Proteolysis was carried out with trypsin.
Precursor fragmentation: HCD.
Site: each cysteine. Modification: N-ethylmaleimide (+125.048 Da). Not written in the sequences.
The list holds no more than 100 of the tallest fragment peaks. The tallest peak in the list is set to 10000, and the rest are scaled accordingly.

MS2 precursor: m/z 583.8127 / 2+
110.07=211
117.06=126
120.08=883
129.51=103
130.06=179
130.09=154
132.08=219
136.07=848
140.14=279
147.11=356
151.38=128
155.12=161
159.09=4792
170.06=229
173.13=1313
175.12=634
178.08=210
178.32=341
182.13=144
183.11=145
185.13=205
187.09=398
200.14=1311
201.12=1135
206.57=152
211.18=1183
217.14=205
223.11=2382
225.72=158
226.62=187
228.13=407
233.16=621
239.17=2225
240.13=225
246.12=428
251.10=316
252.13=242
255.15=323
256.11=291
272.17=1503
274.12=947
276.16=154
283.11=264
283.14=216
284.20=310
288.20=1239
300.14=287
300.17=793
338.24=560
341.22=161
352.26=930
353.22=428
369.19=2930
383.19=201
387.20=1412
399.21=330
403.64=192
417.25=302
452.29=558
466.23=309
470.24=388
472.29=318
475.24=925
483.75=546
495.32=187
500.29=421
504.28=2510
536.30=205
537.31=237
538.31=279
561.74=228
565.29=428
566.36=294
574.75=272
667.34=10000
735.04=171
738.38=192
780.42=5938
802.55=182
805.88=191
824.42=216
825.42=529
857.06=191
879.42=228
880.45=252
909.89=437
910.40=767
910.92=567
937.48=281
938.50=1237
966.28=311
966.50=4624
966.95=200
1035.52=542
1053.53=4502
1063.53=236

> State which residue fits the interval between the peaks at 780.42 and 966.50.
Measured gap 186.08 versus residue mass 186.08: a match to tryptophan (W).

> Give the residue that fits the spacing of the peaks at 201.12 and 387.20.
Difference 186.08, in line with tryptophan (W) (residue mass 186.08).

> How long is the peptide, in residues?
The peptide has 9 residues.

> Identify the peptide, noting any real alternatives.
ISWLYSELR
Assignment confidence: high, 99%

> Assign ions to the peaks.
y(5)+ = 667.34, y(6)+ = 780.42, immonium W = 159.09, y(7)+ = 966.50, y(8)+ = 1053.53, b(3)-H2O+ = 369.19, y(4)+ = 504.28, YS-CO internal = 223.11, WL-CO internal = 272.17, b(3)+ = 387.20, a(2)+ = 173.13, y(2)+ = 288.20, b(2)+ = 201.12, SW internal = 274.12, y(7)-NH3++ = 475.24, immonium Y = 136.07, WL internal = 300.17, y(1)+ = 175.12, y(7)++ = 483.75, y(8)-H2O+ = 1035.52, SW-CO internal = 246.12, b(4)+ = 500.29, a(4)+ = 472.29, YS internal = 251.10, y(3)+ = 417.25, SW-H2O internal = 256.11, b(7)+ = 879.42, b(2)-H2O+ = 183.11

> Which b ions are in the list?
b2, b3, b4 and b7.

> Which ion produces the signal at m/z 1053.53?
m/z 1053.53 is labelled y(8)+, which refers to the last 8 residues (SWLYSELR), charge 1+.

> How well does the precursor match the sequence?
The mass error is -2.0 ppm, as the calculated m/z is 583.8139.